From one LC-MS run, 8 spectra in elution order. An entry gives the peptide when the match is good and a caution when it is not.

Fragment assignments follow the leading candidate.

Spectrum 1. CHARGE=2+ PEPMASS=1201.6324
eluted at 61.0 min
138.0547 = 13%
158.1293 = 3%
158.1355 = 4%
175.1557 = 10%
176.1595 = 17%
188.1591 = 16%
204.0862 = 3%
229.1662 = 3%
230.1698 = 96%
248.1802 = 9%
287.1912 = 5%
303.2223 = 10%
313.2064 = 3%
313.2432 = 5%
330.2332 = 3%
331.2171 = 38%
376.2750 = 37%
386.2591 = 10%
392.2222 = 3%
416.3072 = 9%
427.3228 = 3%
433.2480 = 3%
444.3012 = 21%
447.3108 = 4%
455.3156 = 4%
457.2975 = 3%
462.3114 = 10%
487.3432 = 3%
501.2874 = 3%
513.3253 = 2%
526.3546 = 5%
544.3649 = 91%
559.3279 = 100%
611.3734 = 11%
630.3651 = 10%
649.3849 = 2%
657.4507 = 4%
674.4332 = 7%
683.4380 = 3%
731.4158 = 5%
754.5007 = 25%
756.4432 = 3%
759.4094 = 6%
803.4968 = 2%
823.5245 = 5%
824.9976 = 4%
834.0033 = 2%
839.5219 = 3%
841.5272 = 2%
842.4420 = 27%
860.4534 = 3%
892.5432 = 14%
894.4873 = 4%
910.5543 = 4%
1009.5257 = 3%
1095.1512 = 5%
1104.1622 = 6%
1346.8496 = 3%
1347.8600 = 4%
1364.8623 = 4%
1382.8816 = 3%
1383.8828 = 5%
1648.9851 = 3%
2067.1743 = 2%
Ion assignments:
- y1, 376.2750
- y2, 447.3108
- y3, 544.3649
- y4, 657.4507
- y5, 754.5007
- y6, 841.5272
- b1, 331.2171
- b2, 444.3012
- b3, 559.3279
- b4, 630.3651
- b5, 759.4094
- y3-H2O, 526.3546
- y6-H2O, 823.5245
- y7-H3PO4, 910.5543
- y9-H3PO4, 1364.8623
- b6-H3PO4, 842.4420
- a1, 303.2223
- a2, 416.3072
- a5, 731.4158
- int PK(tmt)-CO, 427.3228
- int PK(tmt), 455.3156
- tag ion, 230.1698
Hits: {"(tmt)-TLN(deam)AET(ph)PK(tmt)S(ph)SPLPAK(tmt)": "90%"}

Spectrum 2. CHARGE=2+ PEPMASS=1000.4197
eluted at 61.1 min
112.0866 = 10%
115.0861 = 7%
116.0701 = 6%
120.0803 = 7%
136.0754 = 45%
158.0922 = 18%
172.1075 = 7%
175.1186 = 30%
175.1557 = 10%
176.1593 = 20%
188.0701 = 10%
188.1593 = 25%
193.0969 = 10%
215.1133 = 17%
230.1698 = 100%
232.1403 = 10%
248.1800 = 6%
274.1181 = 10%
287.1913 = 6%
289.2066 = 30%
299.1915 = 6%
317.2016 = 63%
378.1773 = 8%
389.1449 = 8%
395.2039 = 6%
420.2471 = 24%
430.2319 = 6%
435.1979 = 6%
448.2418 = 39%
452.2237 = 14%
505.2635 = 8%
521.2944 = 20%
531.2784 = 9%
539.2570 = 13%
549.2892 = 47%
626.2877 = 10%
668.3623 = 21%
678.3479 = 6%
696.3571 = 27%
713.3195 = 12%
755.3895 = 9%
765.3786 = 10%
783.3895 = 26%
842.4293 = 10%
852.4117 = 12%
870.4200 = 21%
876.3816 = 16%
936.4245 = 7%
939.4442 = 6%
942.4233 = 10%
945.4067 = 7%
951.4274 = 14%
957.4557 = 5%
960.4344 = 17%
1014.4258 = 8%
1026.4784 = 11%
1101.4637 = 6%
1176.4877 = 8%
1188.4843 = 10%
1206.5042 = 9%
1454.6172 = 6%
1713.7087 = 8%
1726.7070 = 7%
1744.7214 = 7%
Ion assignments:
- y1, 175.1186
- y2, 232.1403
- y3, 395.2039
- y4, 452.2237
- y5, 539.2570
- y6, 626.2877
- y7, 713.3195
- y8, 876.3816
- b1, 317.2016
- b2, 448.2418
- b3, 549.2892
- b4, 696.3571
- b5, 783.3895
- b6, 870.4200
- b7, 957.4557
- y1-NH3, 158.0922
- y2-NH3, 215.1133
- y3-NH3, 378.1773
- y4-NH3, 435.1979
- y9-H3PO4, 945.4067
- y12-H3PO4, 1206.5042
- y14-H3PO4, 1454.6172
- b2-H2O, 430.2319
- b3-H2O, 531.2784
- b4-H2O, 678.3479
- b5-H2O, 765.3786
- b6-H2O, 852.4117
- b7-H2O, 939.4442
- b8-H3PO4, 1026.4784
- a1, 289.2066
- a2, 420.2471
- a3, 521.2944
- a4, 668.3623
- a5, 755.3895
- a6, 842.4293
- p-H3PO4++, 951.4274
- imm R-NH3, 112.0866
- imm F, 120.0803
- imm Y, 136.0754
- tag ion, 230.1698
Hits: {"(tmt)-SMTFSSSS(ph)YSSSGYGR": "98%"}

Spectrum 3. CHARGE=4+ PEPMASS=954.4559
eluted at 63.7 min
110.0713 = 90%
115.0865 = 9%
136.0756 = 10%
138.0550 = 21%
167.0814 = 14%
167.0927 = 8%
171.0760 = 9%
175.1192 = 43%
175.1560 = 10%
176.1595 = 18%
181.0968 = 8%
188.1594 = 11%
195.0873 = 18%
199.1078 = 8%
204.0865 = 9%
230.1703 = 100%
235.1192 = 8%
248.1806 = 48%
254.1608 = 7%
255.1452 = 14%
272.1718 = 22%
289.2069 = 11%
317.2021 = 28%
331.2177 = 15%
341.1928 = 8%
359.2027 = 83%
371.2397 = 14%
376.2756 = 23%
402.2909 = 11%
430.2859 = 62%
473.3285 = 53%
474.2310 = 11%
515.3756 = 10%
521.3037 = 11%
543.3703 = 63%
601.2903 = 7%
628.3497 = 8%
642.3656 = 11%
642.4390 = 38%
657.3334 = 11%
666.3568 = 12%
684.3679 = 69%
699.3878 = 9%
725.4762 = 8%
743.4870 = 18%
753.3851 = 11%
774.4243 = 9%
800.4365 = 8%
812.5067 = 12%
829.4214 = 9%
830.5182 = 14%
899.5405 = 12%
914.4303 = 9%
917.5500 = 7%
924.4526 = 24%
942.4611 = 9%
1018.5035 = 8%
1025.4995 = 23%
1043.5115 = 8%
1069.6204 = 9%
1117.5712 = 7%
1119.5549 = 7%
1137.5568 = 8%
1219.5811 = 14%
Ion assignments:
- y1, 175.1192
- y2, 272.1718
- y3, 359.2027
- y4, 474.2310
- y6, 684.3679
- b1, 317.2021
- b2, 430.2859
- b3, 543.3703
- b4, 642.4390
- b5, 743.4870
- b6, 830.5182
- b7, 917.5500
- y2-H2O, 254.1608
- y2-NH3, 255.1452
- y3-H2O, 341.1928
- y6-H2O, 666.3568
- y7-H3PO4, 753.3851
- y9-H3PO4, 924.4526
- y10-H3PO4, 1025.4995
- y12-H3PO4, 1219.5811
- b5-H2O, 725.4762
- b6-H2O, 812.5067
- b7-H2O, 899.5405
- a1, 289.2069
- a2, 402.2909
- a3, 515.3756
- int HG-CO, 167.0927
- int HG, 195.0873
- int PH, 235.1192
- imm H, 110.0713
- tag ion, 230.1703
Hits: {"(tmt)-SLIVTSSTS(ph)PT(ph)LPRPHSPLHGHTGNS(ph)PLDSPR": "50%", "(tmt)-SLIVTSST(ph)S(ph)PTLPRPHSPLHGHTGNS(ph)PLDSPR": "40%"}
Positional isomers that this scan does not fully resolve.

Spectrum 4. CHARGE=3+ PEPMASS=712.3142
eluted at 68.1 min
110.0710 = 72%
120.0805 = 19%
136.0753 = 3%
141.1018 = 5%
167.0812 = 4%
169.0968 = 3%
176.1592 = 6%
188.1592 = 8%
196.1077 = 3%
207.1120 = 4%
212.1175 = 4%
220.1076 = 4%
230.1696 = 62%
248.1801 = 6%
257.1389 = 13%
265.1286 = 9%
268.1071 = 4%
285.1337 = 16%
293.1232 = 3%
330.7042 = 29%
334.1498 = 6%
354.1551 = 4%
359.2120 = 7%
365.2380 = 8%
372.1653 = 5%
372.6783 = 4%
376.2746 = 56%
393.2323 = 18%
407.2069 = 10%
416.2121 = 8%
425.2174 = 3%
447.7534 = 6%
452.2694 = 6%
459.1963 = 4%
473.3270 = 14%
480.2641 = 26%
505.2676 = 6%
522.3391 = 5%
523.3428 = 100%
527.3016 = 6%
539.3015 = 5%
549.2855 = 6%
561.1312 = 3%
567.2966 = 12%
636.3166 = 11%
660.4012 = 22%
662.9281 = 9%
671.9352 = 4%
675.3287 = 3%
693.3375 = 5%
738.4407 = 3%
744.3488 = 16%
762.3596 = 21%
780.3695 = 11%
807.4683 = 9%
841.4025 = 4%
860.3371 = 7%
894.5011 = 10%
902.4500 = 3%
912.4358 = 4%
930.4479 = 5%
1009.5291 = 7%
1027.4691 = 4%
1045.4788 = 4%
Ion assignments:
- y1, 376.2746
- y2, 523.3428
- y3, 660.4012
- y3++, 330.7042
- y4, 807.4683
- y5, 894.5011
- y5++, 447.7534
- b1, 393.2323
- b2, 480.2641
- b3, 567.2966
- b3-H2O, 549.2855
- b4-H3PO4, 636.3166
- b5-H3PO4, 693.3375
- b6-H3PO4, 860.3371
- a1, 365.2380
- a2, 452.2694
- a3, 539.3015
- int PA-CO, 141.1018
- int PA, 169.0968
- int FH-CO, 257.1389
- int FH, 285.1337
- int SFH-H2O, 354.1551
- int SFH, 372.1653
- imm H, 110.0710
- imm F, 120.0805
- imm Y, 136.0753
- tag ion, 230.1696
Hits: {"(tmt)-YSSS(ph)GS(ph)PANSFHFK(tmt) picked at isotope +1": "75%", "(tmt)-YSS(ph)SGS(ph)PANSFHFK(tmt) picked at isotope +1": "15%"}
Positional isomers that this scan does not fully resolve.

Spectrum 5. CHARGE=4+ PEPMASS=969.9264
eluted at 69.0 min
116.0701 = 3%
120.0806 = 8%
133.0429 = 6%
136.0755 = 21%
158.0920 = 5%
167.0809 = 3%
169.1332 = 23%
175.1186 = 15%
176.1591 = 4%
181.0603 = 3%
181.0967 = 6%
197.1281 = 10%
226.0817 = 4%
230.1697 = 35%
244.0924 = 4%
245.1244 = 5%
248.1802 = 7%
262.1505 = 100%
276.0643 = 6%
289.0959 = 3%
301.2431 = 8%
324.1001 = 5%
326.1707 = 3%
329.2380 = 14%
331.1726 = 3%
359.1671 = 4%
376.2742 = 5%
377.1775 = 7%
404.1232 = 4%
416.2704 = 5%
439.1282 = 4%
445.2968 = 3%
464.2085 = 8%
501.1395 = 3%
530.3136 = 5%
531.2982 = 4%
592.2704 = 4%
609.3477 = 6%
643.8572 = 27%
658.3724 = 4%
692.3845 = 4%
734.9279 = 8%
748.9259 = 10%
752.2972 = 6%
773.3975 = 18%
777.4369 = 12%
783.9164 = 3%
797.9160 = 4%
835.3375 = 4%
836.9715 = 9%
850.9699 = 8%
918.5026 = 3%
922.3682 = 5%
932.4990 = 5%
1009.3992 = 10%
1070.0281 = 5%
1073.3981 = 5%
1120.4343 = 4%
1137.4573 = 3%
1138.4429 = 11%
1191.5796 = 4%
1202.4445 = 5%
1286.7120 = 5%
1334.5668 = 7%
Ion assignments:
- y1, 175.1186
- y2, 262.1505
- y3, 377.1775
- y4, 464.2085
- y5, 592.2704
- y6, 752.2972
- y9, 1073.3981
- y10, 1202.4445
- b1, 329.2380
- b2, 416.2704
- b3, 530.3136
- b4, 658.3724
- b5, 773.3975
- b7++, 609.3477
- b10++, 797.9160
- y1-NH3, 158.0920
- y2-NH3, 245.1244
- y3-H2O, 359.1671
- y7-CH4SO, 835.3375
- y8-CH4SO, 922.3682
- y9-CH4SO, 1009.3992
- y10-CH4SO, 1138.4429
- y12-CH4SO, 1334.5668
- b8-H3PO4, 1286.7120
- b8-H3PO4++, 643.8572
- b9-H3PO4++, 692.3845
- b10-H3PO4++, 748.9259
- b11-H3PO4++, 777.4369
- b12-H3PO4++, 850.9699
- b13-H3PO4++, 932.4990
- b15-H3PO4++, 1070.0281
- a1, 301.2431
- int PV-CO, 169.1332
- int PV, 197.1281
- int QD, 244.0924
- int C(cam)D, 276.0643
- int C(cam)Q, 289.0959
- int YC(cam), 324.1001
- int PVE, 326.1707
- int C(cam)DQ, 404.1232
- int YC(cam)D, 439.1282
- int SK(tmt), 445.2968
- imm F, 120.0806
- imm C(cam), 133.0429
- imm Y, 136.0755
- tag ion, 230.1697
Hits: {"(tmt)-VSNQDSK(tmt)S(ph)PLGFYC(cam)DQNPVESSM(ox)C(cam)QSN(deam)SR": "90%"}

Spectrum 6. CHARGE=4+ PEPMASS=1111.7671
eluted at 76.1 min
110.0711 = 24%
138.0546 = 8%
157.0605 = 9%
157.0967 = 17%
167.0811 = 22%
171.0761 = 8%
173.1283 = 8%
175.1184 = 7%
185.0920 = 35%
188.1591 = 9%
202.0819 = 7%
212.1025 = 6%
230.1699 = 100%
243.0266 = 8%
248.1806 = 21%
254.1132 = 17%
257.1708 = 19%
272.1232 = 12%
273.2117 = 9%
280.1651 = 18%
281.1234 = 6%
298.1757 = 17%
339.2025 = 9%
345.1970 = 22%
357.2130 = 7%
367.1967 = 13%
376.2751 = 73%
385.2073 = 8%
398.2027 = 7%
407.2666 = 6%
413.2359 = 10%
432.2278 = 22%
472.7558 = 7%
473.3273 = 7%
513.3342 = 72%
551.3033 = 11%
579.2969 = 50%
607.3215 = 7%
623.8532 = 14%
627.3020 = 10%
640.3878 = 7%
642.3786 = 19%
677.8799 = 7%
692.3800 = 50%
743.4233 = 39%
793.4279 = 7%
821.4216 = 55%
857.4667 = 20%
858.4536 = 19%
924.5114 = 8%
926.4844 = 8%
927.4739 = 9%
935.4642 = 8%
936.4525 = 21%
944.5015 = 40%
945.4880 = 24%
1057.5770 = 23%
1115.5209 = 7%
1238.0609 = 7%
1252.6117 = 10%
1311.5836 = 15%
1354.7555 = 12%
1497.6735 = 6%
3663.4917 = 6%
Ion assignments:
- y1, 376.2751
- y2, 513.3342
- y2++, 257.1708
- y3, 642.3786
- y4, 743.4233
- y5, 857.4667
- y6, 944.5015
- y6++, 472.7558
- y7, 1057.5770
- y10, 1354.7555
- y10++, 677.8799
- b1, 345.1970
- b2, 432.2278
- b3, 579.2969
- b4, 692.3800
- b5, 821.4216
- b6, 935.4642
- y6-H2O, 926.4844
- y6-NH3, 927.4739
- a3, 551.3033
- a5, 793.4279
- int SP-CO, 157.0967
- int SP-H2O, 167.0811
- int SP, 185.0920
- int SN, 202.0819
- int PN, 212.1025
- int SPS-H2O, 254.1132
- int SPS, 272.1232
- int PSI-H2O, 280.1651
- int PSI, 298.1757
- int SPSI, 385.2073
- imm H, 110.0711
- tag ion, 230.1699
Hits: {"(tmt)-DSFIENS(ph)SSNC(cam)TSGSSK(tmt)PNSPSIS(ph)PSILSNTEHK(tmt) picked at isotope +1": "10%", "(tmt)-DSFIENS(ph)SSNC(cam)TSGSSK(tmt)PNS(ph)PSISPSILSNTEHK(tmt) picked at isotope +1": "10%", "(tmt)-DSFIENSS(ph)SNC(cam)TSGSSK(tmt)PNSPSIS(ph)PSILSNTEHK(tmt) picked at isotope +1": "5%", "(tmt)-DSFIENSS(ph)SNC(cam)TSGSSK(tmt)PNS(ph)PSISPSILSNTEHK(tmt) picked at isotope +1": "5%"}
Positional isomers that this scan does not fully resolve.

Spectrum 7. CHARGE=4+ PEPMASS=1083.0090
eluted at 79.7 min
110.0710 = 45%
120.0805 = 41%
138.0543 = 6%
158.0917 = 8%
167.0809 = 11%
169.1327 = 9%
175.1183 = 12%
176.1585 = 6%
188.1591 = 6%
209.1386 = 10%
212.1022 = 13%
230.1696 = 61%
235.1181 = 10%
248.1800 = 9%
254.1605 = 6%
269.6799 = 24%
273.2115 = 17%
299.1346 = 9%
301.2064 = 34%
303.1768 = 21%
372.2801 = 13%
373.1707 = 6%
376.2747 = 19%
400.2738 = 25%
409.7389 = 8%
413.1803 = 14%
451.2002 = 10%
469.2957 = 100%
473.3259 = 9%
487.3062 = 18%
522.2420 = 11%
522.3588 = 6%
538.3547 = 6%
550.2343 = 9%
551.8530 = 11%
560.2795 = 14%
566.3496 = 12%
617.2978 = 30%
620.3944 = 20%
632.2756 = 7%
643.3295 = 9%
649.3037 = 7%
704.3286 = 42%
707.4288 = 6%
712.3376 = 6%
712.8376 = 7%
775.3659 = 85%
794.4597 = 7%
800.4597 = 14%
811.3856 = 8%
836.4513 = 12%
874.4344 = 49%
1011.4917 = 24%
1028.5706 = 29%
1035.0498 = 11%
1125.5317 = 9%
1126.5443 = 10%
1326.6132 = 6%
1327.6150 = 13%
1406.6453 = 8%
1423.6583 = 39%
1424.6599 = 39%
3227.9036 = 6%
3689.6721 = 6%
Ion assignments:
- y1, 175.1183
- y3, 303.1768
- y6, 560.2795
- y7, 617.2978
- y8, 704.3286
- y9, 775.3659
- y10, 874.4344
- y11, 1011.4917
- y12, 1125.5317
- y14, 1326.6132
- y15, 1423.6583
- y15++, 712.3376
- b1, 301.2064
- b2, 400.2738
- b8, 1126.5443
- y1-NH3, 158.0917
- y15-NH3, 1406.6453
- b3-H3PO4, 469.2957
- b4-H3PO4, 566.3496
- b6-H3PO4, 800.4597
- b8-H3PO4, 1028.5706
- a1, 273.2115
- a2, 372.2801
- int PN, 212.1022
- int PH, 235.1181
- int PR, 254.1605
- int PNS, 299.1346
- int GSEV, 373.1707
- int PNSNH, 550.2343
- int PNSNHV, 649.3037
- imm H, 110.0710
- imm F, 120.0805
- tag ion, 230.1696
- y15++ isotope, 712.8376
- y15 isotope, 1424.6599
Hits: {"(tmt)-AVS(ph)PPHLDGPPS(ph)PRS(ph)PVIGSEVFLPNSNHVASGAGEAGR": "55%", "(tmt)-AVS(ph)PPHLDGPPSPRS(ph)PVIGS(ph)EVFLPNSNHVASGAGEAGR": "15%", "(tmt)-AVS(ph)PPHLDGPPS(ph)PRSPVIGS(ph)EVFLPNSNHVASGAGEAGR": "15%"}
Positional isomers that this scan does not fully resolve.

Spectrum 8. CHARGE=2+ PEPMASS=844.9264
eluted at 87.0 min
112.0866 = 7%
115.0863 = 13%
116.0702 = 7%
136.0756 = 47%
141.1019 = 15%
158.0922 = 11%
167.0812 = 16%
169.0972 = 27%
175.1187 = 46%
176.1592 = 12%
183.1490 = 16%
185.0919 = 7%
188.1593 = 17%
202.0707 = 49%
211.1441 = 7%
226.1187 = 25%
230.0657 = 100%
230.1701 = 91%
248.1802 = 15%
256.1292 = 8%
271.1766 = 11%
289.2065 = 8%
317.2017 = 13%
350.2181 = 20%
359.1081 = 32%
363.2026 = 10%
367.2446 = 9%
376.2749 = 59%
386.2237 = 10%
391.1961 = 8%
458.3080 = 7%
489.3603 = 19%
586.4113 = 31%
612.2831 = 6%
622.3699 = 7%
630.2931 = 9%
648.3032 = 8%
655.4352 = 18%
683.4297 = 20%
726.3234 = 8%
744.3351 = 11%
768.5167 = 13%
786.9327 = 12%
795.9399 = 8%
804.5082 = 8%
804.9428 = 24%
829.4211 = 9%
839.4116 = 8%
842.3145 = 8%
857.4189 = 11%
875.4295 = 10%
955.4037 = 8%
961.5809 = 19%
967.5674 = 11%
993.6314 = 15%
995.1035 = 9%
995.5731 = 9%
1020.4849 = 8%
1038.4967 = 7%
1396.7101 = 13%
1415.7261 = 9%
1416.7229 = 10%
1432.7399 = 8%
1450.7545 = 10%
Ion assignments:
- y1, 175.1187
- y4, 458.3080
- y8, 961.5809
- b1, 317.2017
- b5, 842.3145
- b6, 955.4037
- y1-NH3, 158.0922
- y2-NH3, 271.1766
- b2-H3PO4, 386.2237
- b4-H3PO4, 630.2931
- b5-H3PO4, 744.3351
- b6-H3PO4, 857.4189
- b7-H3PO4, 1020.4849
- a1, 289.2065
- p-H3PO4++, 795.9399
- int NLY, 391.1961
- imm R-NH3, 112.0866
- imm Y, 136.0756
- tag ion, 230.1701
Hits: {"(tmt)-SS(ph)EDNLYLAVLR": "98%"}

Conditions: Organism of origin: Homo sapiens. Cells treated with JPH203 for 1 day; proteins digested, TMT-labelled, phosphopeptides enriched by immobilized metal affinity chromatography (IMAC) or whole proteome analysed; fractionated; LC-MS/MS on Q Exactive with MS2-based TMT quantitation. The digesting enzyme was trypsin. Recorded on Q Exactive.